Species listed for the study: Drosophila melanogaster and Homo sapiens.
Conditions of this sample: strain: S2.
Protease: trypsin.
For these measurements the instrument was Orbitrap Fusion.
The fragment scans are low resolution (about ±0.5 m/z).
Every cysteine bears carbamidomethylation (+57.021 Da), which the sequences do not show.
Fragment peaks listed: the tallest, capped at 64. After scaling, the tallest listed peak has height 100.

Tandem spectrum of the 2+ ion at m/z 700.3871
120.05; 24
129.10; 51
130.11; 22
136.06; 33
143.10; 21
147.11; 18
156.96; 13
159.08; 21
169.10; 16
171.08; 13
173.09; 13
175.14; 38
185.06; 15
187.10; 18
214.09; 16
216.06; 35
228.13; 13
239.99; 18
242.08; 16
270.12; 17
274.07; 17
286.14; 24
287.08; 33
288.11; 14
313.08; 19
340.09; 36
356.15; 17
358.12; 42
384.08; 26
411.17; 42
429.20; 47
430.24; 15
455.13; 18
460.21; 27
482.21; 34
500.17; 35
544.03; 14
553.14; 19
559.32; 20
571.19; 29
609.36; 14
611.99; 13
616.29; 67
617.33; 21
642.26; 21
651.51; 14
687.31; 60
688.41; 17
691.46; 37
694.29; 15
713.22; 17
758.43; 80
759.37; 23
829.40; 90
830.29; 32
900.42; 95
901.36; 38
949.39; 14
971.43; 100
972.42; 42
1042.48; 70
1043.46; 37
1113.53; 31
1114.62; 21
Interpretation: SGAAAAAAAAAGVSVVR (0.99)
Mods: none
Molecular formula: C58H102N20O20
Monoisotopic mass: 1398.7579 Da
Precursor mass error: +1.2 ppm
Share of listed intensity explained: 73%
Backbone bonds with an ion: 13 of 16
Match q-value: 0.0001
Peak annotations: y11 = 971.43 | y10 = 900.42 | y9 = 829.40 | y8 = 758.43 | y12 = 1042.48 | y6 = 616.29 | y7 = 687.31 | b6 = 429.20 | y11 isotope = 972.42 | b5 = 358.12 | b6-H2O = 411.17 | y1 = 175.14 | y10 isotope = 901.36 | y12 isotope = 1043.46 | precursor-H2O(2+) = 691.46 | b5-H2O = 340.09 | b7 = 500.17 | b3 = 216.06 | b7-H2O = 482.21 | b4 = 287.08 | y9 isotope = 830.29 | y13 = 1113.53 | b8 = 571.19 | y4 = 460.21 | y8 isotope = 759.37 | y13 isotope = 1114.62 | b9 = 642.26 | y6 isotope = 617.33 | y5 = 559.32 | b8-H2O = 553.14 | y7 isotope = 688.41 | b10 = 713.22 | y3-NH3 = 356.15 | y2 = 274.07 | b6 isotope = 430.24 | y1-H2O = 156.96